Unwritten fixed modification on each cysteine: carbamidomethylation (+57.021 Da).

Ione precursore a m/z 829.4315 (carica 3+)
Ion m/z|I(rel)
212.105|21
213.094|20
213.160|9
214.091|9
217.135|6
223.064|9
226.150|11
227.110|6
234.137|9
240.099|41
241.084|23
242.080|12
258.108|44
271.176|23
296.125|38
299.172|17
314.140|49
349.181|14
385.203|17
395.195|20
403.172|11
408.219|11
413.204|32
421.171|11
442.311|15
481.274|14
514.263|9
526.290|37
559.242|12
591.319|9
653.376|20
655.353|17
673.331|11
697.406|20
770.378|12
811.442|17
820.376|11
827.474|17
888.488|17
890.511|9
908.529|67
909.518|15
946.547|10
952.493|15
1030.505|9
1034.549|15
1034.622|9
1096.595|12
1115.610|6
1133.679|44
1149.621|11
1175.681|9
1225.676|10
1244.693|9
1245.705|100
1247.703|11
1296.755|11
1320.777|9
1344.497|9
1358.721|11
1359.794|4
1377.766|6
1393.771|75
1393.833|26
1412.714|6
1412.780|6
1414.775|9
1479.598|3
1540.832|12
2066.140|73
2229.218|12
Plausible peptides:
1) EQYPDTVIFPYPKPGTPNPVVK, 0.90
Bonds covered: 9 of 21
Peak annotations:
m/z 442.311: y4
m/z 908.529: y9
m/z 1133.679: y11
m/z 1296.755: y12
m/z 1393.771: y13
m/z 697.406: y13^2+
m/z 1540.832: y14
m/z 827.474: y15^2+
m/z 2066.140: y19
m/z 2229.218: y20
m/z 258.108: b2
m/z 421.171: b3
m/z 890.511: y9-H2O
m/z 240.099: b2-H2O
m/z 241.084: b2-NH3
m/z 403.172: b3-H2O
m/z 413.204: internal PDTV
m/z 526.290: internal PDTVI

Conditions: Sample: Oncorhynchus mykiss. Proteins were subjected to digestion with trypsin. Measurements were performed with TripleTOF 5600 as the instrument.